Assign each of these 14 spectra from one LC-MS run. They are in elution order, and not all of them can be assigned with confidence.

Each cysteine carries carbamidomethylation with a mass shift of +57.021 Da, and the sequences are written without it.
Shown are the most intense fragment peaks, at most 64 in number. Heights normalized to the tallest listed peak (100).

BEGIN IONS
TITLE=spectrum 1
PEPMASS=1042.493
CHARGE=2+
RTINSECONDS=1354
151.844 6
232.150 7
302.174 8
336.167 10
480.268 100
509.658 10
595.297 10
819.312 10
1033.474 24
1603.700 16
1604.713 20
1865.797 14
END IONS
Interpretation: TTVLANHCSEFIDDPHAR at M+1
Conf.: 60%
Could also be: none
Interpreted peaks:
b3	302.174
y4	480.268
y5	595.297
prec-NH3²⁺	1033.474
b14	1603.700
b14 iso1	1604.713

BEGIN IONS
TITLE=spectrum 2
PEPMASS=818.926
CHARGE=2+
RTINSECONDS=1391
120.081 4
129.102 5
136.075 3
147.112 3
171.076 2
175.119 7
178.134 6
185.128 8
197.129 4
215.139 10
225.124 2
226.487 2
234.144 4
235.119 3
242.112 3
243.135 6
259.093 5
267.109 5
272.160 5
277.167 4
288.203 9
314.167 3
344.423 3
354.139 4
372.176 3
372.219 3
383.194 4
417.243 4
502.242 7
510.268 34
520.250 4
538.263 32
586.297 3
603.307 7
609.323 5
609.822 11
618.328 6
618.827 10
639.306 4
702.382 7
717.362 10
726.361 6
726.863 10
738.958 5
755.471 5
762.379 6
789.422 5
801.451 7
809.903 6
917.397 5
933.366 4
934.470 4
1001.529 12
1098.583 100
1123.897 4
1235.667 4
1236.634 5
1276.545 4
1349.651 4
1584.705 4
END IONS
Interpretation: LASEHPAEVVGEEIR at M+1
Conf.: 99%
Could also be: none
Modifications: none; Matched intensity: 74%; Protein match: Ketol-acid reductoisomerase (NADP(+)) (ilvC, B0MCX7); Protein's organism: Anaerostipes caccae
Interpreted peaks:
y1	175.119
b2	185.128
int(EI-CO)	215.139
int(EI-H2O)	225.124
int(HP)	235.119
int(EI)	243.135
int(EE)	259.093
int(EH)	267.109
b3	272.160
y2	288.203
int(SEH)	354.139
int(EEI)	372.176
b4-H2O	383.194
y3	417.243
a5	510.268
b5-H2O	520.250
b5	538.263
y5	603.307
y11-H2O²⁺	609.323
y11-H2O²⁺ iso1	609.822
y11²⁺	618.328
y11²⁺ iso1	618.827
y6	702.382
y13-H2O²⁺	717.362
y13²⁺	726.361
y13²⁺ iso1	726.863
y7	801.451
prec-NH3²⁺	809.903
b9	934.470
y9	1001.529
y10	1098.583

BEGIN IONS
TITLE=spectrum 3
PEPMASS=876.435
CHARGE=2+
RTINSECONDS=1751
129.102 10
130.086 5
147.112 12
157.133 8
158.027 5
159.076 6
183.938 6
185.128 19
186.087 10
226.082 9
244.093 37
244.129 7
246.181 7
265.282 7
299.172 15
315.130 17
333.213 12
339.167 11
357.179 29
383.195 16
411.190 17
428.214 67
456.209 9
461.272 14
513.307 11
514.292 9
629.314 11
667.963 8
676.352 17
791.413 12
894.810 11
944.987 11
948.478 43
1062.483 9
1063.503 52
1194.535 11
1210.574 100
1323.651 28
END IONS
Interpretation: LANEIFDASNNTGASVK at M+1
Conf.: 99%
Could also be: none
Modifications: none; Matched intensity: 77%; Protein match: Small ribosomal subunit protein uS7 (rpsG, B0MHE8); Protein's organism: Anaerostipes caccae
Interpreted peaks:
y1-H2O	129.102
y1-NH3	130.086
y1	147.112
a2	157.133
int(AS)	159.076
b2	185.128
int(AN)	186.087
int(NE-H2O)	226.082
int(NE)	244.093
y2	246.181
b3	299.172
int(ANE)	315.130
y3	333.213
int(NEI-H2O)	339.167
int(NEI)	357.179
b4-NH3	411.190
b4	428.214
y5	461.272
y10	948.478
y11	1063.503
y12	1210.574
y13	1323.651

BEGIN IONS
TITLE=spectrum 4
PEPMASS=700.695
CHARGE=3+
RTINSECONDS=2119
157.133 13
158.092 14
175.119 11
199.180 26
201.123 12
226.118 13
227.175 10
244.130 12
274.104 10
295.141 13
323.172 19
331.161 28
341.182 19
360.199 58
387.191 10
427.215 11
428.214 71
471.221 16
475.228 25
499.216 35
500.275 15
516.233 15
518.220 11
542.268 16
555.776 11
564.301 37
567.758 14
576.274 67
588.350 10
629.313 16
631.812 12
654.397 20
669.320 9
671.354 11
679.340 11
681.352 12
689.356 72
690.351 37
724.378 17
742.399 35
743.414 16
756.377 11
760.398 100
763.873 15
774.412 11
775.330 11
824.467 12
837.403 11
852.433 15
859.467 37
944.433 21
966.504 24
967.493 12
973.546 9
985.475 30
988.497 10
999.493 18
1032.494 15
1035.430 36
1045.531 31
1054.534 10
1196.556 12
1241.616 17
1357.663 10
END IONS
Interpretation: ILSGELEPSQGEVAITDGQR at M+1
Conf.: 99%
Could also be: none
Modifications: none; Matched intensity: 47%; Protein match: ABC transporter, ATP-binding protein (ANACAC_03662, B0MJ57); Protein's organism: Anaerostipes caccae
Interpreted peaks:
y1-NH3	158.092
y1	175.119
a2	199.180
int(LS)	201.123
b2	227.175
int(SGE)	274.104
y3	360.199
int(LSGE)	387.191
y4	475.228
int(PSQGE)	499.216
b5	500.275
y5	576.274
y6-H2O	671.354
y13²⁺	679.340
y6	689.356
b7-H2O	724.378
b7	742.399
y7	760.398
y8	859.467
y9	988.497
y10	1045.531
b10	1054.534
y13	1357.663

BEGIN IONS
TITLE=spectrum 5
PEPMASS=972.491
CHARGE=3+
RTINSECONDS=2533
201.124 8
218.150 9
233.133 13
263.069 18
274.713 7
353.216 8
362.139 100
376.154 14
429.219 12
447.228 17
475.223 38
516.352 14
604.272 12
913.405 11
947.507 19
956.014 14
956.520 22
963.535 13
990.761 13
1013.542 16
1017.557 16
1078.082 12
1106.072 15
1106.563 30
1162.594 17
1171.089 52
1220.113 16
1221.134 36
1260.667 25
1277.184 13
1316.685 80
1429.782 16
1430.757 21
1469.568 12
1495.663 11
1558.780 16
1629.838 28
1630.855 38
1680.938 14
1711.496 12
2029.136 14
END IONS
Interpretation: VDM[Oxidation]IVEGEN[Deamidated]PAIAELGGGGAATDVDKAVAK at M+1
Conf.: 50%
Could also be: VDM[Oxidation]IVEGENPAIAELGGGGAATDVDKAVAK at M+2 - 35%
Either deamidation, or the instrument picked a heavier isotope.
Protein match: Butyryl-CoA:acetate CoA-transferase (ANACAC_01149, B0MC58); Protein's organism: Anaerostipes caccae
Interpreted peaks (top candidate):
y2-NH3	201.124
y2	218.150
int(DM[Oxidation])	263.069
int(PAIA)	353.216
b3	362.139
int(DM[Oxidation]I)	376.154
a4	447.228
b4	475.223
y5	516.352
y21-NH3²⁺	947.507
y21²⁺	956.014
y21²⁺ iso1	956.520
y22²⁺	1013.542
y10	1017.557
y24²⁺	1106.563
y25²⁺	1171.089
y15	1316.685
y16	1429.782
y18	1629.838
y18 iso1	1630.855

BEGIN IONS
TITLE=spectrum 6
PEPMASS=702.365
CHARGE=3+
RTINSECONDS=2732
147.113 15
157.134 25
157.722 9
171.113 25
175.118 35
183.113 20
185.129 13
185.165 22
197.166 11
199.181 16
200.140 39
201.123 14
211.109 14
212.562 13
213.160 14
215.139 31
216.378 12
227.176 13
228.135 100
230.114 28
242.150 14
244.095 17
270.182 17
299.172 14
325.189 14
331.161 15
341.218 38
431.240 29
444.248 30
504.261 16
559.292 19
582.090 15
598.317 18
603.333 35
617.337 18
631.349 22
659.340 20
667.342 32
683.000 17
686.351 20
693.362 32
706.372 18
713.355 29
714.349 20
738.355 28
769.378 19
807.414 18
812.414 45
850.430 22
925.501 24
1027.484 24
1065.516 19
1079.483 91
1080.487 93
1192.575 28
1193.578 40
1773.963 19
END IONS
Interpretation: EQGIDGLVVIGGDGSFQGAQR at M+2
Conf.: 90%
Could also be: none
Modifications: none; Matched intensity: 42%; Protein match: ATP-dependent 6-phosphofructokinase (pfkA, B0MAK6); Protein's organism: Anaerostipes caccae
Interpreted peaks:
y1	175.118
int(IGG)	228.135
a2	230.114
int(GLV)	270.182
int(QGI)	299.172
y4	431.240
y5	559.292
y6	706.372
b7	713.355
b8	812.414
y8	850.430
y11	1079.483
y11 iso1	1080.487
y12	1192.575
y12 iso1	1193.578

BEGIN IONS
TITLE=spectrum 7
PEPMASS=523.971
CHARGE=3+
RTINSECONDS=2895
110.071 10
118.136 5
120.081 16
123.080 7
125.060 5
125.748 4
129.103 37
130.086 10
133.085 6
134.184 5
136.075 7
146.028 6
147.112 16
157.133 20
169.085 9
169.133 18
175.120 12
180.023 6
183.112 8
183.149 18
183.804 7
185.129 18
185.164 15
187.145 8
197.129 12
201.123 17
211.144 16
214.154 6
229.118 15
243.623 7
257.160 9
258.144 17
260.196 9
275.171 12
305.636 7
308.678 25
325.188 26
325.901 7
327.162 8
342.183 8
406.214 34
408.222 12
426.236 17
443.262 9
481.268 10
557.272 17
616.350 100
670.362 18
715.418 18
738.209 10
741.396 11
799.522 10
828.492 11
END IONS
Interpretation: IAPVQTMIVPIMQK at M+1
Conf.: 99%
Could also be: none
Modifications: none; Matched intensity: 57%; Protein match: Proline--tRNA ligase (proS, B0MEL1); Protein's organism: Anaerostipes caccae
Interpreted peaks:
y1-H2O	129.103
y1-NH3	130.086
y1	147.112
a2	157.133
b2	185.129
y2-H2O	257.160
y2-NH3	258.144
y2	275.171
y5²⁺	308.678
int(PVQ)	325.188
int(PIM)	342.183
y3	406.214
int(PVQT)	426.236
int(PVQTM)	557.272
y5	616.350
int(PVQTMI)	670.362
y6	715.418
b7	741.396
y7	828.492

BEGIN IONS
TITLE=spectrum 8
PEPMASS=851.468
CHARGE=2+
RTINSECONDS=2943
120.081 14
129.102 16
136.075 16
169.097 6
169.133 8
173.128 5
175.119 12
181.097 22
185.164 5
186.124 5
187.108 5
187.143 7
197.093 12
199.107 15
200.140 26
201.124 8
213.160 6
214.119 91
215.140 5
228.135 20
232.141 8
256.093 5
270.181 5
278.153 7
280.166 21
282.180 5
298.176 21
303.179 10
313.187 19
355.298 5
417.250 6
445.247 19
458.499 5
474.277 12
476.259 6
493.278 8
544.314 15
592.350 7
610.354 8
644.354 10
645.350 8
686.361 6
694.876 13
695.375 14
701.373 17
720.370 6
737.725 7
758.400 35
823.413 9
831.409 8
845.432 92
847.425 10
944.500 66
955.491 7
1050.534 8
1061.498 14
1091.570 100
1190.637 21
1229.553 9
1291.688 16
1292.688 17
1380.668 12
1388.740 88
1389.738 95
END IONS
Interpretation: VNVPTVFVSGGPMLAGR at M+1
Conf.: 99%
Could also be: none
Modifications: none; Matched intensity: 78%; Protein match: Dihydroxy-acid dehydratase (ilvD, B0MCE3); Protein's organism: Anaerostipes caccae
Interpreted peaks:
imm. F	120.081
int(VS-H2O)	169.097
int(TV-CO)	173.128
y1	175.119
int(PT-H2O)	181.097
a2	186.124
int(VS)	187.108
b2-NH3	197.093
int(PT)	199.107
int(TV)	201.124
b2	214.119
y2	232.141
int(VPT-H2O)	280.166
int(VPT)	298.176
y3	303.179
b3	313.187
int(PTVF)	445.247
b5-H2O	493.278
int(PTVFV)	544.314
b6-H2O	592.350
b6	610.354
y6	644.354
y14-NH3²⁺	686.361
y14²⁺	694.876
y14²⁺ iso1	695.375
y7	701.373
y8	758.400
y9	845.432
y10	944.500
y11	1091.570
y12	1190.637
y13	1291.688
y13 iso1	1292.688
y14	1388.740
y14 iso1	1389.738

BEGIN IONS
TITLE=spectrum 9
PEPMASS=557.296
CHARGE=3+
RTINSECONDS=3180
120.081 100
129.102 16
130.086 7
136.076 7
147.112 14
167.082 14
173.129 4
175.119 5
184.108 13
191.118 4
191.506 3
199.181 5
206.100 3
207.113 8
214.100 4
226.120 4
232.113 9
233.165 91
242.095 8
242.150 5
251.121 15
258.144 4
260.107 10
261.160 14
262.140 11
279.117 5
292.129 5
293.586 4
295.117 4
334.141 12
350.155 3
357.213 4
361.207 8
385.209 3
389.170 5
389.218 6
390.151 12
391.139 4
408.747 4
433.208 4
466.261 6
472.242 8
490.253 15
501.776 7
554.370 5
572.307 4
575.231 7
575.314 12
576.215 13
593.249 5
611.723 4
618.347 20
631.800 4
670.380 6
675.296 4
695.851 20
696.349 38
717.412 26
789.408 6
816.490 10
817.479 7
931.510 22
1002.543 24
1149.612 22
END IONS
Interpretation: FIQMFADVVKEVDK at M+1
Conf.: 99%
Could also be: none
Modifications: none; Matched intensity: 76%; Protein match: Pyruvate, phosphate dikinase (ppdK, B0MAG9); Protein's organism: Anaerostipes caccae
Interpreted peaks:
imm. F	120.081
y1-H2O	129.102
y1-NH3	130.086
y1	147.112
int(QM-CO)	232.113
a2	233.165
int(IQ)	242.150
int(MF-CO)	251.121
int(KE)	258.144
int(QM)	260.107
b2	261.160
y2	262.140
int(MF)	279.117
int(FAD)	334.141
int(MFA)	350.155
int(VKE)	357.213
y3	361.207
int(ADVV)	385.209
b3	389.218
y7²⁺	408.747
int(FADV)	433.208
y8²⁺	466.261
y4-H2O	472.242
y4	490.253
y9²⁺	501.776
y10²⁺	575.314
y5	618.347
b12-NH3²⁺	695.851
y12-NH3²⁺	696.349
y6	717.412
y7	816.490
y8	931.510
y9	1002.543
y10	1149.612

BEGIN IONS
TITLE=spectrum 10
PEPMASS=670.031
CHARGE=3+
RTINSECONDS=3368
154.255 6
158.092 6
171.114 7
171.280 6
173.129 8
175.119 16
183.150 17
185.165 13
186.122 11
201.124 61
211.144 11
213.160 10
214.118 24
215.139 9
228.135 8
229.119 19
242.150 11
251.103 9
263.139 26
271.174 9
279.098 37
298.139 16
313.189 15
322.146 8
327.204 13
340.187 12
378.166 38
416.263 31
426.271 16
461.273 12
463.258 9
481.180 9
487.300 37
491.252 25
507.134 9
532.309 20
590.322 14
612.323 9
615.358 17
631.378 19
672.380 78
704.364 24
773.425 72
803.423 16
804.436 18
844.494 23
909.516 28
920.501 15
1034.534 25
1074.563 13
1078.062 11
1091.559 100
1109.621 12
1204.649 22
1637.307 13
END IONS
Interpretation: YDVLVNVIGGGFTGQAGAIR at M+1
Conf.: 99%
Could also be: none
Modifications: none; Matched intensity: 65%; Protein match: Small ribosomal subunit protein uS9 (rpsI, B0MGX6); Protein's organism: Anaerostipes caccae
Interpreted peaks:
y1-NH3	158.092
int(IG)	171.114
y1	175.119
int(VL-CO)	185.165
int(VN-CO)	186.122
int(VL)	213.160
int(VN)	214.118
int(IGG)	228.135
int(GAI)	242.150
a2	251.103
y2-NH3	271.174
b2	279.098
int(VNV)	313.189
int(LVN)	327.204
b3	378.166
y4	416.263
int(VLVN)	426.271
a4	463.258
y5	487.300
b4	491.252
b5	590.322
y6	615.358
y7	672.380
b6	704.364
y8	773.425
b7	803.423
y9	920.501
y11	1034.534
y12	1091.559
y13	1204.649

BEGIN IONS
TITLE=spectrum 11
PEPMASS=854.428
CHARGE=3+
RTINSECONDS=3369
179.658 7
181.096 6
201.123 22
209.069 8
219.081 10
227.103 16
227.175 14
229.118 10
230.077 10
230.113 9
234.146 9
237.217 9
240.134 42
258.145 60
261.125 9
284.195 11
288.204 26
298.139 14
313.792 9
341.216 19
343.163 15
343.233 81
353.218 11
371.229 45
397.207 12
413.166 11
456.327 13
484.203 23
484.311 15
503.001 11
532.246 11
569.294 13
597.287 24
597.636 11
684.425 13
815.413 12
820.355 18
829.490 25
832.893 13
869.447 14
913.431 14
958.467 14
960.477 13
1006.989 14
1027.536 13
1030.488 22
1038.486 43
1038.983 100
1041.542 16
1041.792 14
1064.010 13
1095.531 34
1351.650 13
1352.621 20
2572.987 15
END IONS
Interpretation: LSGIIPEADAIQ[Deamidated]YM[Oxidation]KDAATASYSK at M+1
Conf.: 55%
Could also be: LSGIIPEADAIQYM[Oxidation]KDAATASYSK at M+2 - 30%
Either deamidation, or the instrument picked a heavier isotope.
Protein match: Pyruvate:ferredoxin oxidoreductase (nifJ, B0MBA7); Protein's organism: Anaerostipes caccae
Interpreted peaks (top candidate):
b2	201.123
int(PE)	227.103
int(II)	227.175
y2	234.146
b3-H2O	240.134
b3	258.145
int(GII)	284.195
int(PEA)	298.139
a4	343.233
b4-H2O	353.218
b4	371.229
y3	397.207
int(PEAD)	413.166
int(PEADA)	484.203
b5	484.311
int(PEADAI)	597.287
b15-H2O²⁺	815.413
y15²⁺	832.893
y9	913.431
b20-NH3²⁺	1030.488
y19²⁺	1038.983
y10	1041.542
y20²⁺	1095.531

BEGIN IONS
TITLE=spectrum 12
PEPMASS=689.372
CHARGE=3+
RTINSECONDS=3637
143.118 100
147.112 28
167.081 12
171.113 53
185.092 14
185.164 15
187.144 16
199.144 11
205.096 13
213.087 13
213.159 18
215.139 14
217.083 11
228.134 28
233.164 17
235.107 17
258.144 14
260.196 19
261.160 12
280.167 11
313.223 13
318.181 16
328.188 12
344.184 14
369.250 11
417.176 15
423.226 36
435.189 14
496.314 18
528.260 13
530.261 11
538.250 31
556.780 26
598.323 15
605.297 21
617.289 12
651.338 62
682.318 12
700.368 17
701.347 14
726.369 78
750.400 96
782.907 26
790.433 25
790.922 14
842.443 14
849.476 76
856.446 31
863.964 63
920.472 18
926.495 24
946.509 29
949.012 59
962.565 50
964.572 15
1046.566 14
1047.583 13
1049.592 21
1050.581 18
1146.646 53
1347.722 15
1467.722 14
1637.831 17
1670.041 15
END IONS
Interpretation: AVFGETISNPSLVVLDFEK at M+1
Conf.: 99%
Could also be: none
Modifications: none; Matched intensity: 53%; Protein match: O-acetylhomoserine aminocarboxypropyltransferase/cysteine synthase (ANACAC_00291, B0M9R8); Protein's organism: Anaerostipes caccae
Interpreted peaks:
a2	143.118
y1	147.112
int(PS-H2O)	167.081
b2	171.113
int(PS)	185.092
int(LV-CO)	185.164
int(TI-CO)	187.144
int(VV)	199.144
int(FG)	205.096
int(LV)	213.159
int(TI)	215.139
y2-H2O	258.144
b3	318.181
int(VLD)	328.188
int(ETI)	344.184
y3	423.226
int(FGET)	435.189
int(PSLVV)	496.314
y4	538.250
b6	605.297
y5	651.338
b7-H2O	700.368
y6	750.400
y7	849.476
y8	962.565
y9	1049.592
y10	1146.646
y12	1347.722

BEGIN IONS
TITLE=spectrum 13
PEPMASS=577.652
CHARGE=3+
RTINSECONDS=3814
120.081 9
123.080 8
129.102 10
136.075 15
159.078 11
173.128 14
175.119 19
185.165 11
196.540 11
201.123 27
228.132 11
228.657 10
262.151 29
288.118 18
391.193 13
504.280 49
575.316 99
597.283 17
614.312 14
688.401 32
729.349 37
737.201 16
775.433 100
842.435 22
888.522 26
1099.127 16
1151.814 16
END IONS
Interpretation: TGEVNLDLISLALESR at M+1
Conf.: 99%
Could also be: none
Modifications: none; Matched intensity: 80%; Protein match: 4-alpha-glucanotransferase (malQ, B0MEM1); Protein's organism: Anaerostipes caccae
Interpreted peaks:
b2	159.078
int(IS-CO)	173.128
y1	175.119
int(IS)	201.123
y2	262.151
b3	288.118
y3	391.193
y4	504.280
y5	575.316
b6-NH3	597.283
b6	614.312
y6	688.401
b7	729.349
y7	775.433
b8	842.435
y8	888.522

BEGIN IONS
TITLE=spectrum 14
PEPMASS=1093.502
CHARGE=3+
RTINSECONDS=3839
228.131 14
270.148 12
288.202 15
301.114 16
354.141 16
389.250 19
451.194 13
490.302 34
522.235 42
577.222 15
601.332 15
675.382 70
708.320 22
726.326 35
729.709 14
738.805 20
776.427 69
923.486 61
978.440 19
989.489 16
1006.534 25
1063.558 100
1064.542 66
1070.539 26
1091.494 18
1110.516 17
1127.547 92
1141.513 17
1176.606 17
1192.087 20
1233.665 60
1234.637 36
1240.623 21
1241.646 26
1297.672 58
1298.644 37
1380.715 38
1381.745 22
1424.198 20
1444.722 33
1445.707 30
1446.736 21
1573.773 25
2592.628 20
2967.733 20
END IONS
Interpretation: EGQGPAWSN[Deamidated]SLFEDNAEFGLGM[Oxidation]FTGQTTLR at M+1
Conf.: 40%
Could also be: EGQGPAWSNSLFEDN[Deamidated]AEFGLGM[Oxidation]FTGQTTLR at M+1 - 25%; EGQGPAWSNSLFEDNAEFGLGM[Oxidation]FTGQTTLR at M+2 - 25%
Either deamidation, or the instrument picked a heavier isotope.
Protein match: Pyruvate:ferredoxin oxidoreductase (nifJ, B0MBA7); Protein's organism: Anaerostipes caccae
Interpreted peaks (top candidate):
y2	288.202
int(DNA)	301.114
b4-H2O	354.141
y3	389.250
b5-H2O	451.194
y4	490.302
b6-H2O	522.235
y5-NH3	601.332
y6	675.382
b7-H2O	708.320
b7	726.326
y7	776.427
y8	923.486
y9-CH4SO	1006.534
y10-CH4SO	1063.558
y9	1070.539
y10-NH3	1110.516
y10	1127.547
y12-CH4SO	1233.665
y11	1240.623
y12	1297.672
y13	1444.722
y14	1573.773

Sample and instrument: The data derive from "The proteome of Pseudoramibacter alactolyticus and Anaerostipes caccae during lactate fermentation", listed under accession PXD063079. Species in the dataset: Anaerostipes caccae and Pseudoramibacter alactolyticus. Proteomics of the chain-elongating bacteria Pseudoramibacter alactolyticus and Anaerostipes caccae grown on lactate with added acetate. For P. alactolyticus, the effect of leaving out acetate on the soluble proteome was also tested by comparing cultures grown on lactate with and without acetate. Conditions of this sample: material: cells; time: mid-exponential phase. Cleavage enzyme: trypsin. MS2 spectra: HCD, acquired on Q Exactive.